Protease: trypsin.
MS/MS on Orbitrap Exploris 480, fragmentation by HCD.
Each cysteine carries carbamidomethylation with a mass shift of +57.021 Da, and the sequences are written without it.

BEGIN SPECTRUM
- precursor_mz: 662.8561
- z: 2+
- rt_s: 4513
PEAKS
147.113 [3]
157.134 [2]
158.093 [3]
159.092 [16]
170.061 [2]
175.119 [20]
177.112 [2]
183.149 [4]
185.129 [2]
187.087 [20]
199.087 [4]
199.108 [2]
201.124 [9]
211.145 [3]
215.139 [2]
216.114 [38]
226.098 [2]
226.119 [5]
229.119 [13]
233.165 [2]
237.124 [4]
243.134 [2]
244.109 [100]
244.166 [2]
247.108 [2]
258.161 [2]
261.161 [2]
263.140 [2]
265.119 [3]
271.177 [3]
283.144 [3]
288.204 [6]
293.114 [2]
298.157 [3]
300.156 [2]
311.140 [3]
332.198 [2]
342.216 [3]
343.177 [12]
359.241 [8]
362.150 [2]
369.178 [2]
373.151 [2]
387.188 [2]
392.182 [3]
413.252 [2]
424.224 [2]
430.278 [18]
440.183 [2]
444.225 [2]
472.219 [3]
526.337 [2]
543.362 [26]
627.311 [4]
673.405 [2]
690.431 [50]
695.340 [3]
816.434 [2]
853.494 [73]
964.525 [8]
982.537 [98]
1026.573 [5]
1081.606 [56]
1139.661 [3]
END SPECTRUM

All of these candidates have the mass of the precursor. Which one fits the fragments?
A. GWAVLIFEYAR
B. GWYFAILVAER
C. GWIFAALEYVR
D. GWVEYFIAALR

Selected: D, GWVEYFIAALR. The matched b and y ions number 3 for A, 3 for B, 3 for C and 12 for D.

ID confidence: 99%
Fragment assignments: IA-CO internal (157.13), y1-NH3 (158.09), W immonium (159.09), y1 (175.12), IA internal (185.13), VE-CO internal (201.12), a2 (216.11), b2-H2O (226.10), VE internal (229.12), FI-CO internal (233.17), b2 (244.11), FI internal (261.16), EY-CO internal (265.12), y2-NH3 (271.18), YF-CO internal (283.14), y2 (288.20), EY internal (293.11), YF internal (311.14), FIA internal (332.20), y3-NH3 (342.22), b3 (343.18), y3 (359.24), VEY internal (392.18), y4-NH3 (413.25), YFI internal (424.22), y4 (430.28), EYF internal (440.18), a4 (444.23), b4 (472.22), y5-NH3 (526.34), y5 (543.36), y6-NH3 (673.41), y6 (690.43), y7 (853.49), y8-H2O (964.53), y8 (982.54), y9 (1081.61)